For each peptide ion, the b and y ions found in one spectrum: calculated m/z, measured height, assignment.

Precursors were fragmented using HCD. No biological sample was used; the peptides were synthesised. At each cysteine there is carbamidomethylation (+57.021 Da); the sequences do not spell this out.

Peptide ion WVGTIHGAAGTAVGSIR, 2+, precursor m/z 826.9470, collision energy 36
175.12=17.1 [y1]
286.15=11.7 [b2]
288.20=4.3 [y2]
343.18=3.4 [b3]
432.26=4.4 [y4]
444.22=5.6 [b4]
548.80=31.4 [y12(2+)]
684.37=4.8 [y15(2+)]
760.43=21.0 [y8]
831.47=21.3 [y9]
902.51=18.8 [y10]
959.53=100.0 [y11]
1096.59=62.2 [y12]
1209.67=5.8 [y13]
1367.74=13.3 [y15]

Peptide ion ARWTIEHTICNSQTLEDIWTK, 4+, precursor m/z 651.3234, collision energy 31
147.11=71.5 [y1]
248.16=34.1 [y2]
258.14=12.7 [b4(2+)]
434.24=43.9 [y3]
447.73=18.5 [b7(2+)]
490.57=16.4 [b12(3+)]
498.26=30.9 [b8(2+)]
503.27=9.8 [y8(2+)]
547.32=21.6 [y4]
554.80=22.4 [b9(2+)]
567.30=9.4 [y9(2+)]
628.36=18.4 [b5]
634.81=43.6 [b10(2+)]
662.35=41.1 [y5]
691.84=67.5 [b11(2+)]
735.35=49.1 [b12(2+)]
757.40=46.0 [b6]
791.39=100.0 [y6]
849.90=16.1 [b14(2+)]
894.46=18.6 [b7]
904.48=47.3 [y7]
923.44=8.7 [y15(2+)]
1005.53=48.1 [y8]
1108.59=17.9 [b9]

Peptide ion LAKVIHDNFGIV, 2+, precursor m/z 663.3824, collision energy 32
118.09=15.3 [y1]
185.13=24.1 [b2]
231.17=16.7 [y2]
313.22=9.1 [b3]
331.72=2.5 [b6(2+)]
389.23=3.5 [b7(2+)]
412.29=25.6 [b4]
446.26=22.8 [b8(2+)]
519.79=13.6 [b9(2+)]
525.38=12.9 [b5]
548.30=76.5 [b10(2+)]
604.84=10.4 [b11(2+)]
662.43=14.0 [b6]
777.46=10.8 [b7]
801.39=16.0 [y7]
891.50=6.5 [b8]
914.47=5.5 [y8]
1013.54=5.5 [y9]
1038.57=12.1 [b9]
1095.59=100.0 [b10]
1141.64=7.6 [y10]
1208.68=10.8 [b11]
1212.67=3.9 [y11]